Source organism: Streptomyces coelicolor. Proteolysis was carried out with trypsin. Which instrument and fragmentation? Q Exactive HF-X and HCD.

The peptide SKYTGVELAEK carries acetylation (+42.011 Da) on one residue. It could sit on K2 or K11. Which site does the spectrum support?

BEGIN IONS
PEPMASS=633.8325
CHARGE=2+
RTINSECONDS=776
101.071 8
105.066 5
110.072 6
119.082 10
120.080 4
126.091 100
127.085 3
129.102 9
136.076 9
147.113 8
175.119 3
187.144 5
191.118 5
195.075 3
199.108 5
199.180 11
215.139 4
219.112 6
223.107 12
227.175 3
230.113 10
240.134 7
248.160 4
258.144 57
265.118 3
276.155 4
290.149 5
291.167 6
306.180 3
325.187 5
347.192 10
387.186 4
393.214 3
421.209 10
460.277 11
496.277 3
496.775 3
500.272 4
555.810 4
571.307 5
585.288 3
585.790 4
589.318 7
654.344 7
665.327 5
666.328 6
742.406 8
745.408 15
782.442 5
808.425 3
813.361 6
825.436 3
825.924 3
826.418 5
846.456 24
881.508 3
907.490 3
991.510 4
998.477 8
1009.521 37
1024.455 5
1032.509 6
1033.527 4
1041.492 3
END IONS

The location is K2: SK(ac)YTGVELAEK. b2 at 258.144, y8 at 846.456 and y9 at 1009.521: consistent with K2, not with K11.

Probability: 99%
Matched peaks: 147.113: y1, 276.155: y2, 347.192: y3, 460.277: y4, 589.318: y5, 745.408: y7, 846.456: y8, 1009.521: y9, 258.144: b2, 421.209: b3, 991.510: b9, 129.102: y1-H2O, 571.307: y5-H2O, 240.134: b2-H2O, 393.214: a3, 387.186: internal TGVE, 126.091: imm. K(ac)-NH3, 136.076: imm. Y